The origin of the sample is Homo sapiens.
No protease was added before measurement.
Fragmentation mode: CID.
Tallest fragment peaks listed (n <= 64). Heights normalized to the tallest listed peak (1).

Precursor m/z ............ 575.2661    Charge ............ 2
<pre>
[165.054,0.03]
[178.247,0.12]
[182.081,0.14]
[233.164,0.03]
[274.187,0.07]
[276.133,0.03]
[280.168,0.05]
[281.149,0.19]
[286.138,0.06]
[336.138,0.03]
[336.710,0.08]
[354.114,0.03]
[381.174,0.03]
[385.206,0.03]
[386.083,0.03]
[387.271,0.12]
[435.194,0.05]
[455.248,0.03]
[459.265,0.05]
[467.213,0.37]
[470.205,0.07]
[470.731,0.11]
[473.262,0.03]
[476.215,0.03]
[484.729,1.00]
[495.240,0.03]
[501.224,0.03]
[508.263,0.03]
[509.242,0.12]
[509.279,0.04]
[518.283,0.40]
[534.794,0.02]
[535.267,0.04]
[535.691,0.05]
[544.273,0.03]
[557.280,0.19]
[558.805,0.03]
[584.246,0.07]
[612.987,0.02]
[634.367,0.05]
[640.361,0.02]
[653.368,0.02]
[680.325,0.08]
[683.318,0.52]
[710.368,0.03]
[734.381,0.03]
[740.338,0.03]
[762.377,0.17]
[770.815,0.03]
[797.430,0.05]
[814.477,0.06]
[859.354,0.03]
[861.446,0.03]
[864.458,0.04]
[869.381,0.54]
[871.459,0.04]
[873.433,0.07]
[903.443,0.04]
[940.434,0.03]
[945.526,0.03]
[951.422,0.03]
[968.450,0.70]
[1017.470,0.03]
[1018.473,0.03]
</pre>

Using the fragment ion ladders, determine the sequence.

Precursor record: m/z 575.2661 | charge 2+ | neutral mass 1148.518 Da.

y series, reading in from the C-terminus, initial value water plus a proton (19.018):
y1 182.081: +163.063 = Y
y2 281.149: +99.068 = V
y? 467.213: +186.064 = possibly W, or A + D, or E + G (order not shown)
y? 680.325: +213.112 = possibly G + R, or N + V (order not shown)
Between the last y ion and the whole peptide (MH+): 469.20 = an unread stretch

Series: b; read from: N-terminus; start: a proton (1.007):
b? 470.205: +469.198 = an unread stretch
b? 584.246: +114.041 = N
b? 683.318: +99.072 = V
b? 740.338: +57.020 = G
b? 869.381: +129.043 = E
b? 968.450: +99.069 = V
MH+ minus water minus the last b ion: 163.06 = Y

What the steps support is <469.198>NVGEVY; they leave the rest open.

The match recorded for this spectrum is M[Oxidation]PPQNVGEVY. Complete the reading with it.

M[Oxidation]PPQ weighs 469.200, for the gap of 469.198.
The whole peptide comes to 1148.517 Da, against 1148.518 measured.

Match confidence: 99%
Peaks accounted for:
m/z 968.450: b9
m/z 869.381: b8
m/z 683.318: b6
m/z 467.213: y4
m/z 281.149: y2
m/z 182.081: y1
m/z 680.325: y6
m/z 470.205: b4
m/z 584.246: b5
m/z 286.138: int(VGE)
m/z 740.338: b7
m/z 385.206: int(VGEV)
m/z 951.422: b9-NH3